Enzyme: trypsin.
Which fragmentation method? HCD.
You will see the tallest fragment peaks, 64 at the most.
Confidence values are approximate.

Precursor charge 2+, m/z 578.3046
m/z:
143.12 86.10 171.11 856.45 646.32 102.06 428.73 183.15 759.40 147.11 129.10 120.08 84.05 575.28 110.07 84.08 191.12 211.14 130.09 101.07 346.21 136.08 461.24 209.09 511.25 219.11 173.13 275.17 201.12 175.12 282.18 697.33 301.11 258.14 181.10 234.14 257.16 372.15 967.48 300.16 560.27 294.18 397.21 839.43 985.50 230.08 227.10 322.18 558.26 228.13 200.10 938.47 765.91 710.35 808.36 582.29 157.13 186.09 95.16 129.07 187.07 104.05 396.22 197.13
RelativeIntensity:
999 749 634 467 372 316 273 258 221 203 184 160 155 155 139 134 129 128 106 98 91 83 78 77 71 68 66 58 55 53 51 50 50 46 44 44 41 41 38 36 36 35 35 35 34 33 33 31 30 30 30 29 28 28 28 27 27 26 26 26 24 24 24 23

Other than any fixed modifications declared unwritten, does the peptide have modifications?
No reportable modification.

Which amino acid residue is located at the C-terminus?
That is lysine (K).

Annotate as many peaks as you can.
147.11: y1; 275.17: y2; 346.21: y3; 461.24: y4; 575.28: y5; 646.32: y6; 759.40: y7; 856.45: y8; 428.73: y8(2+); 985.50: y9; 171.11: b2; 300.16: b3; 397.21: b4; 129.10: y1-H2O; 130.09: y1-NH3; 257.16: y2-H2O; 258.14: y2-NH3; 558.26: y5-NH3; 839.43: y8-NH3; 967.48: y9-H2O; 143.12: a2; 183.15: internal PL-CO; 186.09: internal AN; 187.07: internal DA; 200.10: internal AQ; 209.09: internal EP-H2O; 211.14: internal PL; 227.10: internal EP; 230.08: internal ND; 282.18: internal PLA; 301.11: internal AND; 372.15: internal ANDA; 396.22: internal PLAN; 582.29: internal PLANDA; 84.05: imm E-H2O; 84.08: imm K-NH3; 86.10: imm L/I; 101.07: imm Q; 102.06: imm E

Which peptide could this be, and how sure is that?
GLEPLANDAQK [secure]

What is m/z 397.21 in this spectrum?
It is b4 at m/z 397.21: the first 4 residues (GLEP), charge 1+.

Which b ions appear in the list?
b2, b3 and b4.

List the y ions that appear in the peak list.
y1, y2, y3, y4, y5, y6, y7, y8 and y9.

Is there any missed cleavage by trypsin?
None present.